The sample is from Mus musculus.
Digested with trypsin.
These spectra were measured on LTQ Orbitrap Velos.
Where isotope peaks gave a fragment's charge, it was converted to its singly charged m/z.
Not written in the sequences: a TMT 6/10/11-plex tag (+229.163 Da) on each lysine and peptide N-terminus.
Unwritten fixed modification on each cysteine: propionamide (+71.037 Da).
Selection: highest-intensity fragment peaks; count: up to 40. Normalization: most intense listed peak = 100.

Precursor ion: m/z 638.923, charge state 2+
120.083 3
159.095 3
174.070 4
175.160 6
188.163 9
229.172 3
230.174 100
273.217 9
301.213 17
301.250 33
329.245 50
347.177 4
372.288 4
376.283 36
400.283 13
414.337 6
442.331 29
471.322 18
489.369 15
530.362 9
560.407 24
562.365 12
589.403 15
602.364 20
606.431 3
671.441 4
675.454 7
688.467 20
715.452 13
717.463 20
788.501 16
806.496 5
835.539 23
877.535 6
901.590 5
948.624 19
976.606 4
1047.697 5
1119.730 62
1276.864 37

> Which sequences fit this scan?
VIFQALK (firm, 99%)

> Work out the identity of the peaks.
mz,ion
120.083,immonium F
230.174,intact tag
301.250,a1
329.245,b1
347.177,internal-FQA
376.283,y1
414.337,a2
442.331,b2
489.369,y2
560.407,y3
589.403,b3
671.441,y4-NH3
688.467,y4
717.463,b4
788.501,b5
835.539,y5
901.590,b6
948.624,y6
1276.864,precursor

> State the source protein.
1-phosphatidylinositol 4,5-bisphosphate phosphodiesterase (Plcb4, Q91UZ1), residues 181 to 187.

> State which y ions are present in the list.
y1, y2, y3, y4, y5 and y6.